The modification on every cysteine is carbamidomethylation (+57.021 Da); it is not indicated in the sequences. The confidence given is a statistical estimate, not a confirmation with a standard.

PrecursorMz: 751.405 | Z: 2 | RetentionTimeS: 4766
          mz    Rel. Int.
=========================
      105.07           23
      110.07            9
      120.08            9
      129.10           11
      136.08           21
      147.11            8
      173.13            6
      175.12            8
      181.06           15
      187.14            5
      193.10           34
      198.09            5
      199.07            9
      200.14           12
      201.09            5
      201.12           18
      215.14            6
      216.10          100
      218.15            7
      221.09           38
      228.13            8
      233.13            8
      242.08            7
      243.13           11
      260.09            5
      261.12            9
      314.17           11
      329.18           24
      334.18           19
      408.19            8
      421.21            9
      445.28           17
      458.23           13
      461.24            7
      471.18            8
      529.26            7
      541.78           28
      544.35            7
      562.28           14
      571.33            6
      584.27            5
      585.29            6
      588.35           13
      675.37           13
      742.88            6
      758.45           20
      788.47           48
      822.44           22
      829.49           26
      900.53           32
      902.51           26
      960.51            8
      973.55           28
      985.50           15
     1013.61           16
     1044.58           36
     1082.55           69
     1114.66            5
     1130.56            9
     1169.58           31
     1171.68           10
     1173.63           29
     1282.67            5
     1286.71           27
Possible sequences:
1) SQLEAANPFVNLAK (prob. 0.99)
PTMs: none; Formula: C67H108N18O21; Explained intensity: 42%; Backbone bonds with an ion: 10 of 13; Order not fixed by the main ion series: S1-Q2, P8-F9, N11-L12
Identified fragments: 120.08 [immonium F], 129.10 [y1-H2O], 147.11 [y1], 198.09 [b2-H2O], 199.07 [b2-NH3], 200.14 [y2-H2O], 201.12 [y2-NH3], 216.10 [b2], 218.15 [y2], 314.17 [int. LEA], 329.18 [b3], 445.28 [y4], 458.23 [b4], 529.26 [b5], 544.35 [y5], 571.33 [int. PFVNL], 788.47 [y7], 902.51 [y8], 973.55 [y9], 1044.58 [y10], 1173.63 [y11], 1286.71 [y12]
Apparently also in the isolation window: GYLSPYFITNAEK, charge 2, m/z 751.88; its peaks: 221.09 [b2], 334.18 [b3], 421.21 [b4], 461.24 [y4], 562.28 [y5], 675.37 [y6], 822.44 [y7], 985.50 [y8], 1082.55 [y9], 1169.58 [y10], 1282.67 [y11]

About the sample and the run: Material from Methylocystis hydrogenophila was analysed. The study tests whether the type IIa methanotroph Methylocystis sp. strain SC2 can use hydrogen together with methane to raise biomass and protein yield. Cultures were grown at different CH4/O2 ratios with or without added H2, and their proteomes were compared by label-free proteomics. Sample conditions: strain: SC2; material: cells. The proteins were cleaved with trypsin. Mass spectrometer: Q Exactive.